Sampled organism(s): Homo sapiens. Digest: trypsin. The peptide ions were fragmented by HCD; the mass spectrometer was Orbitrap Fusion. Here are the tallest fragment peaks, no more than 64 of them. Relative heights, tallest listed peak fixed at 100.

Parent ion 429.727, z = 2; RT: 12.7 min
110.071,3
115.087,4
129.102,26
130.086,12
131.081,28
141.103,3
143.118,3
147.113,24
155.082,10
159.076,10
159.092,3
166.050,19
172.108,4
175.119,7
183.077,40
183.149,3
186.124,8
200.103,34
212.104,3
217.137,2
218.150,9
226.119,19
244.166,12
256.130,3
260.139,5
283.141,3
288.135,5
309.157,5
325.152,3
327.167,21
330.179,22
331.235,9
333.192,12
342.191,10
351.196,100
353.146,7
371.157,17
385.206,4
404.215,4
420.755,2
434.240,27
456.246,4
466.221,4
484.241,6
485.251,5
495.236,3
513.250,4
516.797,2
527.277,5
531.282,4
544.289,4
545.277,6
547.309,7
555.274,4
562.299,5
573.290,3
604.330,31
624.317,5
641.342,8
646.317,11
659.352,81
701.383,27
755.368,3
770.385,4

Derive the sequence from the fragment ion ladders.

Neutral mass 857.439 Da (precursor m/z 429.727, 2+).

In the y series, reading runs from the C-terminus and begins at water plus a proton (19.018):
y1 147.113: +128.095 = K
y2 333.192: +186.079 = W
y3 434.240: +101.048 = T
y4 562.299: +128.059 = Q
y5 659.352: +97.053 = P
Delta mass, final y ion to intact peptide (MH+): 199.09 = a gap (could be A + Q, in either order)

Partial sequence: [199.09 Da]PQTWK.

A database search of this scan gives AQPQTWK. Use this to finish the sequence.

Gap 199.09 -> AQ (199.096)
Whole peptide: calculated 857.440 Da, measured 857.439.

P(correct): 0.99
Explained peaks:
- 659.352: y5
- 183.077: b2-NH3
- 200.103: b2
- 434.240: y3
- 129.102: y1-H2O
- 147.113: y1
- 330.179: y5++
- 327.167: int. PQT
- 130.086: y1-NH3
- 333.192: y2
- 641.342: y5-H2O
- 545.277: y4-NH3
- 562.299: y4
- 309.157: int. PQT-H2O
- 172.108: a2
- 770.385: y6-NH3
- 513.250: int. PQTW
- 544.289: y4-H2O
- 385.206: y6-H2O++
- 159.092: immonium W